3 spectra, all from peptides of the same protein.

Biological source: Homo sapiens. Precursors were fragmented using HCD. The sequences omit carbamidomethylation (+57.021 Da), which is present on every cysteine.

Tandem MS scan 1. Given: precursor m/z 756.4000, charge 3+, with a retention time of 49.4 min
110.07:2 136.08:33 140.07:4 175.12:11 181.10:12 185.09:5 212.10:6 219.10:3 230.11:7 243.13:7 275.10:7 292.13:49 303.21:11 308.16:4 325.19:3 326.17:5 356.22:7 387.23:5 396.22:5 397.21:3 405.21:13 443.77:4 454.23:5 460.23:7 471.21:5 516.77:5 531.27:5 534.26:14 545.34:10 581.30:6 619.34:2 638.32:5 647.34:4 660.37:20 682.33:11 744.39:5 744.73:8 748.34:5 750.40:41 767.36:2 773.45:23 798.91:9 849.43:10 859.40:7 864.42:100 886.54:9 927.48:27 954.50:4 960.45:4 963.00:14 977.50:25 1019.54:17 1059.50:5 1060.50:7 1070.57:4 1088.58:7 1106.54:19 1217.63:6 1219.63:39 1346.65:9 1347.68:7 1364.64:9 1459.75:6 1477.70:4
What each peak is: 175.12: y1 +R | 303.21: y2 +K | 545.34: y4 +LE | 660.37: y5 +D | 773.45: y6 +I | 387.23: y6++ | 886.54: y7 +I | 443.77: y7++ | 1217.63: y10 +ESD | 1459.75: y12 +LE | 798.91: y13++ +H | 849.43: y14++ +T | 927.48: y16++ +GV | 963.00: y17++ +A | 1019.54: y18++ +L | 230.11: b2 +QT | 212.10: b2-H2O | 325.19: b3-H2O | 326.17: b3-NH3 | 396.22: b4-H2O | 397.21: b4-NH3 | 454.23: b5-NH3 | 516.77: b10-H2O++ | 581.30: b11-H2O++ | 1364.64: b13-NH3 | 682.33: b13-H2O++ | 1477.70: b14-NH3 | 750.40: p-H2O+++ | 243.13: int. LE | 110.07: H immonium
Match: QTLAGVTHLEESDIIDLEKR [99%]

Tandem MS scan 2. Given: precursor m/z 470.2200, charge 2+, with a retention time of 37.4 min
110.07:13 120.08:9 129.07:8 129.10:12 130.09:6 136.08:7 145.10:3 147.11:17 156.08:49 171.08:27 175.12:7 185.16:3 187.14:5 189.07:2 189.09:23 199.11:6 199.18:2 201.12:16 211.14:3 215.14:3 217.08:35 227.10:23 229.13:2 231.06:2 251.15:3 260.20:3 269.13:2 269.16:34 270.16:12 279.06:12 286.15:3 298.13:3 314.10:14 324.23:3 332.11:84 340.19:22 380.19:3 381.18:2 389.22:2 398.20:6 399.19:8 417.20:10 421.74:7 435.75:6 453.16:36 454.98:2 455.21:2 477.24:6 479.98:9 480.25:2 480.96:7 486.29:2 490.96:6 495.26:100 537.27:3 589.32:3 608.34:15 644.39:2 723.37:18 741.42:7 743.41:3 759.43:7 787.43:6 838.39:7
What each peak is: 156.08: y1 +H | 269.16: y2 +L | 398.20: y3 +E | 495.26: y4 +P | 608.34: y5 +I | 723.37: y6 +D | 838.39: y7 +D | 217.08: b2 +TD | 332.11: b3 +D | 251.15: y2-H2O | 380.19: y3-H2O | 477.24: y4-H2O | 314.10: b3-H2O | 189.09: a2 | 199.11: int. PE-CO | 211.14: int. IP | 227.10: int. PE | 231.06: int. DD | 340.19: int. IPE | 110.07: H immonium
Match: TDDIPELH [90%]

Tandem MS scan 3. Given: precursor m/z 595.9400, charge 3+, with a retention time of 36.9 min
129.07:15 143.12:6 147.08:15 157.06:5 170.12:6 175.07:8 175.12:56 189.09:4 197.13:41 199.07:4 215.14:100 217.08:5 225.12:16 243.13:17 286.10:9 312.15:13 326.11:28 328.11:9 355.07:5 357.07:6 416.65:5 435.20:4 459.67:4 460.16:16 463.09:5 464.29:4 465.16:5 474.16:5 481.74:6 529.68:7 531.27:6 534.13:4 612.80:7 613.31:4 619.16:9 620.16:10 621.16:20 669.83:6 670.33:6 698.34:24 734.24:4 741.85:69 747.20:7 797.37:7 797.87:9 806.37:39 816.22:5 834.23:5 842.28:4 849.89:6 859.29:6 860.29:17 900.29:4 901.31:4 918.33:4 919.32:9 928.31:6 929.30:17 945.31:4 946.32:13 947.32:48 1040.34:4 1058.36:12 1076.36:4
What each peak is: 175.12: y1 +R | 435.20: y3 +ME | 481.74: y7++ | 531.27: y8++ +V | 612.80: y9++ +Y | 669.83: y10++ +N | 698.34: y11++ +G | 741.85: y12++ +S | 806.37: y13++ +E | 849.89: y14++ +S | 175.07: b2 +SS | 797.37: y13-H2O++ | 157.06: b2-H2O | 286.10: b3-H2O | 147.08: a2 | 670.33: y10++ 13C | 797.87: y13-H2O++ 13C
Match: SSESGNYVIREEMER [99%]

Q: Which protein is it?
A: Ubiquitin carboxyl-terminal hydrolase 32 (USP32, Q8NFA0).